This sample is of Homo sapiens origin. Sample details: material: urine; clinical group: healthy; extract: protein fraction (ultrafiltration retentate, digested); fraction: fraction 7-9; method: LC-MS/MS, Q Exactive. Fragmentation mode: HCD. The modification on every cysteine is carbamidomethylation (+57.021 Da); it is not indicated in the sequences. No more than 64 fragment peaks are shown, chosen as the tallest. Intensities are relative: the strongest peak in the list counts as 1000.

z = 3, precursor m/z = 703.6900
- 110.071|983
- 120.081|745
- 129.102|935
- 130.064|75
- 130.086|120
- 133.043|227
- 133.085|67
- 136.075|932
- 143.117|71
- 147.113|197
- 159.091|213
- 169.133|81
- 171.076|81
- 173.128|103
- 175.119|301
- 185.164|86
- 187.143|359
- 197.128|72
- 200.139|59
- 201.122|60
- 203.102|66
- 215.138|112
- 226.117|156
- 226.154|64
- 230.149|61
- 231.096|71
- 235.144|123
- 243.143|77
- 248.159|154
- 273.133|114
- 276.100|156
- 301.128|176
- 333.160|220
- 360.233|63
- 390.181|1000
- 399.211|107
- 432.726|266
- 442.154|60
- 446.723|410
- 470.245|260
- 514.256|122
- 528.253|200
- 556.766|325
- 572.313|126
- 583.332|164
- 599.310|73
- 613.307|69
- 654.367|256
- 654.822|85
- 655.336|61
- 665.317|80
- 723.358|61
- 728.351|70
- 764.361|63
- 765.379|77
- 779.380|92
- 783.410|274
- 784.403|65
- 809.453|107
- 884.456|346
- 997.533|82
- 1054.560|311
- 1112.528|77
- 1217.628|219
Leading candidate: HYNLHNLYGLTEAIASHR (prob. 99%)
Modified residues: none
Calculated monoisotopic mass: 2108.0552 Da
Matched intensity: 60%
From protein: Lysosomal alpha-glucosidase (GAA, P10253)
Protein's organism: Homo sapiens
Precursor neutral mass: 2108.048 Da
Order taken from the database: H1-Y2, N3-L4, S16-H17
Fragment matches:
mz,ion
175.119,y1
399.211,y3
470.245,y4
583.332,y5
654.367,y6
783.410,y7
884.456,y8
997.533,y9
1054.560,y10
1217.628,y11
301.128,b2
528.253,b4
665.317,b5
333.160,b5 2+
390.181,b6 2+
446.723,b7 2+
1112.528,b9
556.766,b9 2+
613.307,b10 2+
728.351,b12 2+
654.822,b11-H2O 2+
273.133,a2
187.143,internal-LT-CO
197.128,internal-LT-H2O
203.102,internal-TE-CO
215.138,internal-LT
231.096,internal-TE
110.071,imm H
136.075,imm Y